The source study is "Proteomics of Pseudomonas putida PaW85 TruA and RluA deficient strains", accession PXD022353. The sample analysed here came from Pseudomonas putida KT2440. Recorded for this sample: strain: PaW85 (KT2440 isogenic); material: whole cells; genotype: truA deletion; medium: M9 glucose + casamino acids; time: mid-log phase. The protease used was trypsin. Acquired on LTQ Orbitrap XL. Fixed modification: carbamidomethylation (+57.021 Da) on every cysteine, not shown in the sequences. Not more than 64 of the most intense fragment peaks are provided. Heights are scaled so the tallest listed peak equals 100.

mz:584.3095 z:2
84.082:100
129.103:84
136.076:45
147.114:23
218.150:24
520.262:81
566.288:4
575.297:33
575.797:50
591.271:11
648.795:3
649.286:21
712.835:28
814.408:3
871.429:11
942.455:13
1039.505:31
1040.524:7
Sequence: KPAGPDQANAAK
Probability: 0.99
Mods: none | Elemental formula: C49H82N16O17 | Calculated mass: 1166.6044 Da | Error: +0.1 ppm | Protein: Probable efflux pump periplasmic linker TtgA (ttgA, Q88N30) | Species: Pseudomonas putida | Observed mass: 1166.604 Da | Stretches of unproven order: P5-D6, Q7-A10
Fragment annotation: y(1)+ 147.11 | y(2)+ 218.15 | y(8)+ 814.41 | y(9)+ 871.43 | y(10)+ 942.46 | y(11)+ 1039.51 | y(11)++ 520.26 | b(6)+ 566.29 | y(1)-H2O+ 129.10 | parent-H2O++ 575.30 | parent-NH3++ 575.80 | imm. K-NH3 84.08